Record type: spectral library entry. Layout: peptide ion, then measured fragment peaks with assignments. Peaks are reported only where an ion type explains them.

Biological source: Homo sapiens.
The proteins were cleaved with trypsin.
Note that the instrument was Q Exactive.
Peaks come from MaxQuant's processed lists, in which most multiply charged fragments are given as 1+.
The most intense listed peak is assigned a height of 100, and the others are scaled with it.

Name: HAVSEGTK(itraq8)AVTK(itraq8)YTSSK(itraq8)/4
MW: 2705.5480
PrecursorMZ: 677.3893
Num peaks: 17
110.072 37 Imm-H
181.109 14 a2
209.103 32 b2
290.162 10 b3-H2O
305.211 16 whole tag
308.171 6 b3
451.317 12 y1
625.379 5 y3
726.426 6 y4
889.492 7 y5
1422.838 8 y7
1592.940 6 y9
2183.310 8 y12
2399.385 26 y14
2498.455 48 y15
2569.493 36 y16
2706.549 100 precursor
Confidence: 99%